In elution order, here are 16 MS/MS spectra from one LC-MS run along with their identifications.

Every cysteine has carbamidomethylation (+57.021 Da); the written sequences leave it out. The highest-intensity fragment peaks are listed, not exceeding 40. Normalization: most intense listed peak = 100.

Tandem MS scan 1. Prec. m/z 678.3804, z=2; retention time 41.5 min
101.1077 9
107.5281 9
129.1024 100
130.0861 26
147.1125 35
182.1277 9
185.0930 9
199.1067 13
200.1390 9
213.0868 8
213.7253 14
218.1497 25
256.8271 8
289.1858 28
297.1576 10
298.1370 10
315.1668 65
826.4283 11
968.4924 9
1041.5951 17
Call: KADPSVVEAAVAAK
How sure: almost certain, 99%
Chemical formula: C59H102N16O20
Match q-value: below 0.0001
Assignments: a1 at 101.1077; y1-18 at 129.1024; y1-17 at 130.0861; y1 at 147.1125; b2-18 at 182.1277; internal PS at 185.0930; b2 at 200.1390; internal DP at 213.0868; y2 at 218.1497; y3 at 289.1858; b3-18 at 297.1576; b3-17 at 298.1370; b3 at 315.1668; b8 at 826.4283; b10 at 968.4924; y11 at 1041.5951

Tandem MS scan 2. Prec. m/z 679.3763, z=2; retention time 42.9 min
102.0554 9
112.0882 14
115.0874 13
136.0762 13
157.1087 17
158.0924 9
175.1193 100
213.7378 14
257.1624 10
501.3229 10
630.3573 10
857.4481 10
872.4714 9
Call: RSELLEEQVVR
How sure: highly likely, 90%
Chemical formula: C57H100N18O20
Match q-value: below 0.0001
Assignments: imm E at 102.0554; imm R-17 at 112.0882; y1-18 at 157.1087; y1-17 at 158.0924; y1 at 175.1193; y2-17 at 257.1624; y4 at 501.3229; y5 at 630.3573; b7 at 857.4481; y7 at 872.4714

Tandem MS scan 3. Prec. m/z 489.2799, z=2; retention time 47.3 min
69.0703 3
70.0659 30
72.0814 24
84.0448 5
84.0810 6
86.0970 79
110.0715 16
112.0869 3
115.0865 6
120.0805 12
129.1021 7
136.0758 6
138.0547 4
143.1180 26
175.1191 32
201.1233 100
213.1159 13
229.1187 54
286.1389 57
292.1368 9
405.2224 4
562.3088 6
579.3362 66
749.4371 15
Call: DIGIPGHLR
How sure: almost certain, 98%
Chemical formula: C43H72N14O12
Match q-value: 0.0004
Assignments: imm P at 70.0659; imm L/I at 86.0970; imm H at 110.0715; imm R-17 at 112.0869; y1 at 175.1191; a2 at 201.1233; b2 at 229.1187; b3 at 286.1389; internal IPGH at 405.2224; y5-17 at 562.3088; y5 at 579.3362; y7 at 749.4371

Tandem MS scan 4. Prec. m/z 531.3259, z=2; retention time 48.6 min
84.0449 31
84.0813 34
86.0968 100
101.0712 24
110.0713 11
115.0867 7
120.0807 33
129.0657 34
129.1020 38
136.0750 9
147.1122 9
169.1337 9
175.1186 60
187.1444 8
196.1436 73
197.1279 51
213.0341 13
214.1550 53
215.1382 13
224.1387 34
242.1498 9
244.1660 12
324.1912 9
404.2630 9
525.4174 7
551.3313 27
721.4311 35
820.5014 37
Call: QIVGLFTKR
How sure: almost certain, 99%
Chemical formula: C49H84N14O12
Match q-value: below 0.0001
Assignments: imm Q-17 at 84.0449; imm K-17 at 84.0813; imm L/I at 86.0968; a1 at 101.0712; imm F at 120.0807; y1 at 175.1186; a2 at 214.1550; b2-18 at 224.1387; b2 at 242.1498; b3-17 at 324.1912; y3 at 404.2630; y4 at 551.3313; y6 at 721.4311; y7 at 820.5014

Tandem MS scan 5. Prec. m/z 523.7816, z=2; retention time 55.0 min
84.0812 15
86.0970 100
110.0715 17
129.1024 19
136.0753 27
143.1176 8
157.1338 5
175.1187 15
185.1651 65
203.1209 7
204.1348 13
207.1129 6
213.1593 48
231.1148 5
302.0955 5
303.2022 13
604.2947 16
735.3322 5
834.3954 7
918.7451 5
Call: VLVMGEDVGK
How sure: almost certain, 99%
Chemical formula: C45H79N11O15S
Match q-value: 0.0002
Assignments: imm K-17 at 84.0812; imm L/I at 86.0970; y1-18 at 129.1024; a2 at 185.1651; internal VM-28 at 203.1209; y2 at 204.1348; b2 at 213.1593; internal VM at 231.1148; internal GED at 302.0955; y3 at 303.2022; y6 at 604.2947; y7 at 735.3322; y8 at 834.3954

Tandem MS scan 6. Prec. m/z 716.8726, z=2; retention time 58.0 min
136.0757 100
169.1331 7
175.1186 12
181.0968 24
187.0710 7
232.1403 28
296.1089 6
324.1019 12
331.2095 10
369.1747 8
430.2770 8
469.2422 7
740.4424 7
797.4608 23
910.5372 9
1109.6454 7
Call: YCAQLGPAVAAGVR
How sure: highly likely, 90%
Chemical formula: C62H101N19O18S
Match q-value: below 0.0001
Assignments: imm Y at 136.0757; y1 at 175.1186; a2 at 296.1089; b2 at 324.1019; y3 at 331.2095; y8 at 740.4424; y9 at 797.4608; y12 at 1109.6454

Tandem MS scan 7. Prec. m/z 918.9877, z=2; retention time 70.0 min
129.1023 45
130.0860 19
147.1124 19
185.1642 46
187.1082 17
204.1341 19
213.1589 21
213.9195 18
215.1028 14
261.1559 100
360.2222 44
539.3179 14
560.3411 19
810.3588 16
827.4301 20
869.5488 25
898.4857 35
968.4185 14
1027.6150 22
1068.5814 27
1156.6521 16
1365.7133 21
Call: IVDDTHEGTPVLSLVGGK
How sure: almost certain, 99%
Chemical formula: C80H133N21O28
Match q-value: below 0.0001
Assignments: y1-18 at 129.1023; y1-17 at 130.0860; y1 at 147.1124; a2 at 185.1642; y2-17 at 187.1082; y2 at 204.1341; b2 at 213.1589; internal VD at 215.1028; y3 at 261.1559; y4 at 360.2222; y6 at 560.3411; b7 at 810.3588; y9 at 869.5488; b9 at 968.4185; y11 at 1027.6150; y12 at 1156.6521

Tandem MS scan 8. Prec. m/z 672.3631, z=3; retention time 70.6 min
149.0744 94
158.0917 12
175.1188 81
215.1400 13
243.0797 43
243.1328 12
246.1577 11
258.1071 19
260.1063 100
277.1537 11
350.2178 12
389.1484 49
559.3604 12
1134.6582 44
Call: MQELYAQPIRPELVTAR
How sure: highly likely, 90%
Chemical formula: C89H147N25O26S
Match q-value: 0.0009
Assignments: y1-17 at 158.0917; y1 at 175.1188; internal EL-28 at 215.1400; b2-17 at 243.0797; internal EL at 243.1328; y2 at 246.1577; internal QE at 258.1071; b2 at 260.1063; internal LY at 277.1537; b3 at 389.1484; y5 at 559.3604; y10-17 at 1134.6582

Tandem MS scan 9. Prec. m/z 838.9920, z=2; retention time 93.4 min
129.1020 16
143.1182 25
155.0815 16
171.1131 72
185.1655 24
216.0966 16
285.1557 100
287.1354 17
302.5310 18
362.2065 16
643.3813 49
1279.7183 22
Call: GINLPGVAVNVPALSQK
How sure: highly likely, 90%
Chemical formula: C75H129N21O22
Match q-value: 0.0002
Assignments: y1-18 at 129.1020; a2 at 143.1182; internal PG at 155.0815; b2 at 171.1131; internal SQ at 216.0966; b3 at 285.1557; y3 at 362.2065; y6 at 643.3813; y13 at 1279.7183

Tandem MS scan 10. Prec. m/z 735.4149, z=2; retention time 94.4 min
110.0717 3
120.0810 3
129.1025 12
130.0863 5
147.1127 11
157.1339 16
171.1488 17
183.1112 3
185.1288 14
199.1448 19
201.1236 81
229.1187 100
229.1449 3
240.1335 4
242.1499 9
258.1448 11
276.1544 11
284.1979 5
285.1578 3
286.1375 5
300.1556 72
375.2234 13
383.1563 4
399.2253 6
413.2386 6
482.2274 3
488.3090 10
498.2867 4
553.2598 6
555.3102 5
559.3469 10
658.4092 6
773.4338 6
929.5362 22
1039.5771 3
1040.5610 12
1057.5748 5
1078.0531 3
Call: DLALQGVDVALVEK
How sure: almost certain, 99%
Chemical formula: C65H112N16O22
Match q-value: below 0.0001
Assignments: y1-18 at 129.1025; y1-17 at 130.0863; y1 at 147.1127; internal LA-28 at 157.1339; internal LA at 185.1288; a2 at 201.1236; b2 at 229.1187; internal LQ at 242.1499; y2-18 at 258.1448; y2 at 276.1544; internal VAL at 284.1979; internal QGV at 285.1578; internal DVA at 286.1375; b3 at 300.1556; y3 at 375.2234; internal DVAL at 399.2253; b4 at 413.2386; y4 at 488.3090; y5 at 559.3469; y6 at 658.4092; y7 at 773.4338; y9 at 929.5362; y10-18 at 1039.5771; y10-17 at 1040.5610; y10 at 1057.5748

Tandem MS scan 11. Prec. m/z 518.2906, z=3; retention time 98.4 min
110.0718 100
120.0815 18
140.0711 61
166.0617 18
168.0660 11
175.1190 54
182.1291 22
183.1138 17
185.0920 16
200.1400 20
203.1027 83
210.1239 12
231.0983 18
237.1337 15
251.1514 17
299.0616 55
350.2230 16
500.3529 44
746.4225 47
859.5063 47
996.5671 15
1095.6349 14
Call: TEQVVHLMDVLLR
How sure: almost certain, 99%
Chemical formula: C68H117N19O20S
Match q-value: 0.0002
Assignments: imm H at 110.0718; y1 at 175.1190; a2 at 203.1027; b2 at 231.0983; internal VH at 237.1337; internal HL at 251.1514; y4 at 500.3529; y6 at 746.4225; y7 at 859.5063; y8 at 996.5671; y9 at 1095.6349

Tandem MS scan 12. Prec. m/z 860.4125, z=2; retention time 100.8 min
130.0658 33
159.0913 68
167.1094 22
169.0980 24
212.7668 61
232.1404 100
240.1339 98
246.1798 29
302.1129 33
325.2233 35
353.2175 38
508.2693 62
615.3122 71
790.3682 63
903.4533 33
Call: WDVETSVLGEVTGDGR
How sure: highly likely, 90%
Chemical formula: C73H114N20O28
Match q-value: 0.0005
Assignments: imm W at 159.0913; y2 at 232.1404; b2 at 302.1129; y8 at 790.3682; y9 at 903.4533

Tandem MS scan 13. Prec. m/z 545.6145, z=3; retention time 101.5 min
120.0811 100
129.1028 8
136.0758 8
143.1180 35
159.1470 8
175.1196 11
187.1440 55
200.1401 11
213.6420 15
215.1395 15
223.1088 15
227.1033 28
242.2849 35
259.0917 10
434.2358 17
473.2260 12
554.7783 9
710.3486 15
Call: TIEEIPELFESATR
How sure: highly likely, 90%
Chemical formula: C72H115N17O26
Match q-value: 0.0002
Assignments: imm F at 120.0811; y1 at 175.1196; a2 at 187.1440; b2 at 215.1395; internal PE at 227.1033; internal EE at 259.0917; y4 at 434.2358; b4 at 473.2260; y6 at 710.3486

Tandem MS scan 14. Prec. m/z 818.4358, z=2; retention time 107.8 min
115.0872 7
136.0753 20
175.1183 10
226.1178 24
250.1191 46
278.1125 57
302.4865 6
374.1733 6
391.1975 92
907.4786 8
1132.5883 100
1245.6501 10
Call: NYLIPQGFAVAWTR
How sure: highly likely, 90%
Chemical formula: C78H114N20O19
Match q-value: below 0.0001
Assignments: imm Y at 136.0753; y1 at 175.1183; internal PQ at 226.1178; a2 at 250.1191; b2 at 278.1125; b3-17 at 374.1733; b3 at 391.1975; y8 at 907.4786; y10 at 1132.5883

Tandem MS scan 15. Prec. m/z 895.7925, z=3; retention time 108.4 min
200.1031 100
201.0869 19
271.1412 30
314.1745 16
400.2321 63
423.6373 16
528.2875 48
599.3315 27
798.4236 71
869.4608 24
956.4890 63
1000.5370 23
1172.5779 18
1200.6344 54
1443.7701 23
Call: AQAVVDRFLAELEASESAAQAQGPRA
How sure: highly likely, 90%
Chemical formula: C114H185N35O40
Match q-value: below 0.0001
Assignments: b2 at 200.1031; internal AE at 201.0869; b3 at 271.1412; internal VVD at 314.1745; y4 at 400.2321; y5 at 528.2875; y6 at 599.3315; y8 at 798.4236; y9 at 869.4608; y10 at 956.4890; y12 at 1172.5779; b11 at 1200.6344

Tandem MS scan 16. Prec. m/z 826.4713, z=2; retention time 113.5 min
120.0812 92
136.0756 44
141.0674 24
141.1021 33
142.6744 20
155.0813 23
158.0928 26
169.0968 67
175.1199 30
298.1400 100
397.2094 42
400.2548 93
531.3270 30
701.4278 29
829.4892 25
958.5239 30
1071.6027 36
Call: AIPAEVLEQAVVGSIR
How sure: highly likely, 90%
Chemical formula: C73H126N20O23
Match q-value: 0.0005
Assignments: y1-17 at 158.0928; y1 at 175.1199; internal PAE at 298.1400; internal PAEV at 397.2094; y5 at 531.3270; y7 at 701.4278; y8 at 829.4892; y9 at 958.5239; y10 at 1071.6027

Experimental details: Biological source: Microbacterium sp. LEw-1055. The sample: strain: Viu22. Digestion protease: trypsin. Spectra from Q Exactive HF.